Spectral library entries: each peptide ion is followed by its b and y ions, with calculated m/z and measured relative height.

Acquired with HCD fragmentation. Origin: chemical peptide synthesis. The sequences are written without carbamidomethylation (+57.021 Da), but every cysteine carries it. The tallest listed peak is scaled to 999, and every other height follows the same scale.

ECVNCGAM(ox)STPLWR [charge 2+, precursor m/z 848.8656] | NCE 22
175.1190 195 y1
290.0805 130 b2
361.1983 172 y2
389.1489 105 b3
474.2823 21 y3
503.1919 71 b4
571.3351 999 y4
597.7734 63 y10²⁺
654.7948 179 y11²⁺
663.2225 74 b5
672.3828 136 y5
704.3290 123 y12²⁺
720.2440 21 b6
759.4148 232 y6
784.3444 31 y13²⁺
791.2811 52 b7
906.4502 208 y7
938.3165 65 b8
977.4873 82 y8
1025.3485 31 b9
1034.5088 329 y9
1126.3962 136 b10
1194.5394 204 y10
1308.5824 272 y11
1336.5331 38 b12
1407.6508 76 y12
1522.6123 39 b13

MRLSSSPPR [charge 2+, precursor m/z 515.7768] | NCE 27
175.1190 869 y1
272.1717 126 y2
288.1489 418 b2
288.1521 418 b5²⁺
369.2245 310 y3
380.1945 172 b7²⁺
456.2565 109 y4
543.2885 208 y5
630.3206 372 y6
662.3290 921 b6
743.4046 999 y7
856.4346 260 b8

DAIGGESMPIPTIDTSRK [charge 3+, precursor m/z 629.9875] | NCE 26
147.1128 22 y1
187.0713 151 b2
300.1554 96 b3
357.1768 56 b4
360.2060 3 y6²⁺
414.1983 6 b5
459.2562 155 y8²⁺
491.2936 30 y4
543.2409 5 b6
564.3246 185 y10²⁺
606.3206 30 y5
629.8448 456 y11²⁺
673.3608 124 y12²⁺
719.4046 14 y6
737.8821 52 y13²⁺
761.3134 13 b8
766.3929 251 y14²⁺
794.9036 999 y15²⁺
820.4523 24 y7
851.4456 84 y16²⁺
858.3662 6 b9
871.4249 5 b17²⁺
917.5051 257 y8
1030.5891 19 y9
1127.6418 167 y10